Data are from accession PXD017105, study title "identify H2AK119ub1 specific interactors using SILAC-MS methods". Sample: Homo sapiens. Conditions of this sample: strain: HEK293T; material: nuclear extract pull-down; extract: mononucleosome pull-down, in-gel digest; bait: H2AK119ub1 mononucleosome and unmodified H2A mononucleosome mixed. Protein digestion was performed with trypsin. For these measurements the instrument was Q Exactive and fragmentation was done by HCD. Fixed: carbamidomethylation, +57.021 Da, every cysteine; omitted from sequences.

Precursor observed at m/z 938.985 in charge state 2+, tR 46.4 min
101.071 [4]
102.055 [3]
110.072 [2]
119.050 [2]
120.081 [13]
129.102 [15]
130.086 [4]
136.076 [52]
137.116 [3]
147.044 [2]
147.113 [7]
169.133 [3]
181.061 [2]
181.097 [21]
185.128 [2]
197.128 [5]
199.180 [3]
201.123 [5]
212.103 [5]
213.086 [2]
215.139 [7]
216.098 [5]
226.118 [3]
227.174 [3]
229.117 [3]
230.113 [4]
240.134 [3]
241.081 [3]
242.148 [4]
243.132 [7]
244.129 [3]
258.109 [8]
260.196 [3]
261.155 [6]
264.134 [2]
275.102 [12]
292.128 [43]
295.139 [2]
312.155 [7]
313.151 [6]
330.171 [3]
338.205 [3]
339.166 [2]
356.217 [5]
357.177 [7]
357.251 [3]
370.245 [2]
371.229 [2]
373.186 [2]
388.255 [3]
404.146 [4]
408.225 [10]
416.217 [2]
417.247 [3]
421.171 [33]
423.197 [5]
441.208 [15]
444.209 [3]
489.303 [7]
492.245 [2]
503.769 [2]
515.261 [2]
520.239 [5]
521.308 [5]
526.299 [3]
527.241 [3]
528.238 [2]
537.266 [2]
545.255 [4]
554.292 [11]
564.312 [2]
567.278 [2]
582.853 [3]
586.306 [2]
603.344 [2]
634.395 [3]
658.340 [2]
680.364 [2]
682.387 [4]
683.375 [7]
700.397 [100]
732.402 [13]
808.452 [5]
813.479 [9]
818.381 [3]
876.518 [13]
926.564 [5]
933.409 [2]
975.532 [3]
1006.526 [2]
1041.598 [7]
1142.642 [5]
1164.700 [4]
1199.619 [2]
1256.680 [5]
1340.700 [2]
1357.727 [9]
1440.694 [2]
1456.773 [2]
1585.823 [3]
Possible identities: {"YQEVTNTDLIPNTQIK": "99%"}
Elemental formula: C82H133N21O29; Calculated monoisotopic mass: 1875.9578 Da; Explained intensity: 67%; Source protein: TATA box-binding protein-associated factor RNA polymerase I subunit B (TAF1B, Q53T94); Position in protein: 41-56; Taxon: Homo sapiens; Neutral mass: 1875.955 Da
Marked peaks: 147.113 y1; 260.196 y2; 388.255 y3; 489.303 y4; 603.344 y5; 700.397 y6; 813.479 y7; 926.564 y8; 1041.598 y9; 1142.642 y10; 1256.680 y11; 1357.727 y12; 292.128 b2; 421.171 b3; 520.239 b4; 129.102 y1-H2O; 130.086 y1-NH3; 370.245 y3-H2O; 371.229 y3-NH3; 682.387 y6-H2O; 683.375 y6-NH3; 1340.700 y12-NH3; 275.102 b2-NH3; 404.146 b3-NH3; 264.134 a2; 492.245 a4; 199.180 int. LI-CO; 201.123 int. VT; 212.103 int. PN; 216.098 int. TN; 227.174 int. LI; 229.117 int. EV; 230.113 int. TQ; 242.148 int. QI; 258.109 int. QE; 295.139 int. PNT-H2O; 313.151 int. PNT; 339.166 int. QEV-H2O; 357.177 int. QEV; 441.208 int. PNTQ; 444.209 int. EVTN; 554.292 int. PNTQI; 101.071 Imm-Q; 102.055 Imm-E; 136.076 Imm-Y